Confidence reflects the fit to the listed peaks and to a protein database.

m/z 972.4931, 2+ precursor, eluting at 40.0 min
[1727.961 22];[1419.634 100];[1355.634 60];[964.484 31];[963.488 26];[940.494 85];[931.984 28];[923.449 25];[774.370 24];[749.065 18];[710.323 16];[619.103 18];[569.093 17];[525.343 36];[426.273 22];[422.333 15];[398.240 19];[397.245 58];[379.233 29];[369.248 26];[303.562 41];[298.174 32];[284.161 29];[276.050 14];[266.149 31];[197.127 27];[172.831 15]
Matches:
1) VPSIKPNAGEESVM(ox)NLDK, 0.60
2) something unlisted, 0.40
Annotated peaks:
[1727.961 22] <?>;[1419.634 100] <y13>;[1355.634 60] <y13-CH4SO>;[964.484 31] <?>;[963.488 26] <p-H2O 2+>;[940.494 85] <p-CH4SO 2+>;[931.984 28] <?>;[923.449 25] <?>;[774.370 24] <y14 2+>;[749.065 18] <?>;[710.323 16] <y13 2+>;[619.103 18] <?>;[569.093 17] <?>;[525.343 36] <b5>;[426.273 22] <internal-PSIK>;[422.333 15] <?>;[398.240 19] <?>;[397.245 58] <b4>;[379.233 29] <b4-H2O>;[369.248 26] <a4>;[303.562 41] <?>;[298.174 32] <internal-PSI>;[284.161 29] <b3>;[276.050 14] <?>;[266.149 31] <b3-H2O>;[197.127 27] <b2>;[172.831 15] <?>

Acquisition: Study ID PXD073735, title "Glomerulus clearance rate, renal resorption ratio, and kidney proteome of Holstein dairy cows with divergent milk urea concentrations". The sample was sourced from Bos taurus. Experimental condition: strain: German Holstein; material: kidney cortex and medulla; medium: total mixed ration, 15% crude protein. Digestion was done with trypsin. Recorded on Q Exactive HF.